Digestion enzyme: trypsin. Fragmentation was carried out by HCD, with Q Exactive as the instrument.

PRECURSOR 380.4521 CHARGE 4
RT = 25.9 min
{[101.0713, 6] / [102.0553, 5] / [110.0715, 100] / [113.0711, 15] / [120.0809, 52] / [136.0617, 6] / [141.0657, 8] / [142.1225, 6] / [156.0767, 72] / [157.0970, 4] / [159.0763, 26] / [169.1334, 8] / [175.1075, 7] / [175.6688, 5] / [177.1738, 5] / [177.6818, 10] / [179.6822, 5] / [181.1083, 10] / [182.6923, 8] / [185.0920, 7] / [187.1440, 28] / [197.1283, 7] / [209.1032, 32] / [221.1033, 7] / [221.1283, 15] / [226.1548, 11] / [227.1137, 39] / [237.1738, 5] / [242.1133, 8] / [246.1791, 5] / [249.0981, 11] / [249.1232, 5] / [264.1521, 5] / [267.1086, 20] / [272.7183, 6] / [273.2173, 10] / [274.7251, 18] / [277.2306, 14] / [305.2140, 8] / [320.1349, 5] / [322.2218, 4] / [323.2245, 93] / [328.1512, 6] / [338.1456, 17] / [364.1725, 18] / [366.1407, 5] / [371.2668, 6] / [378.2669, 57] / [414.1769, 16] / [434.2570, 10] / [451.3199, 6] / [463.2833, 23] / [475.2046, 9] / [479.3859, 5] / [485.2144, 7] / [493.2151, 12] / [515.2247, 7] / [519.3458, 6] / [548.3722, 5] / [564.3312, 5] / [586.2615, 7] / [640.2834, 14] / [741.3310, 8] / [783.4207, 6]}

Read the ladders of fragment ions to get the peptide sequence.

Precursor at m/z 380.4521 and 4+, hence neutral mass 1517.779 Da.

Starting from water plus a proton (19.018), the y series reads from the C-terminus:
y1 156.0767: +137.0589 = H
y2 227.1137: +71.0370 = A
y3 364.1725: +137.0588 = H
y4 493.2151: +129.0426 = E
y5 640.2834: +147.0683 = F
y6 741.3310: +101.0476 = T
Last y -> MH+ (whole peptide): 777.46 = unidentified residues

b series, read from the N-terminus, starting from a proton (1.007):
b2 463.2833: +462.2760 = a gap consistent with A + S, or G + T, after taking off the terminal +304.21
b3 564.3312: +101.0479 = T

From b 564.3312, y 741.3310 and the neutral mass: 214.13 = a gap consistent with L/I + T

Together the steps give [gap 462.2760]T[gap 214.13]TFEHAH, with each open stretch written as its mass.

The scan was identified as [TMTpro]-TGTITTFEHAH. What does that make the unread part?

462.2760: [TMTpro]-TG, 462.276 by calculation
214.13: IT, 214.132 by calculation
Total: 1517.780 Da calculated, 1517.779 Da from the precursor.

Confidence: almost certain, 99%
Assigned peaks:
mz,ion
102.0553,E immonium
110.0715,H immonium
120.0809,F immonium
141.0657,int. GT-H2O
156.0767,y1
159.0763,int. GT
209.1032,y2-H2O
221.1283,int. TF-CO
227.1137,y2
249.0981,int. EH-H2O
249.1232,int. TF
267.1086,int. EH
305.2140,tag ion
320.1349,int. EHA-H2O
338.1456,int. EHA
364.1725,y3
378.2669,a1
414.1769,int. FEH
463.2833,b2
475.2046,y4-H2O
485.2144,int. FEHA
493.2151,y4
515.2247,int. TFEH
564.3312,b3
640.2834,y5
741.3310,y6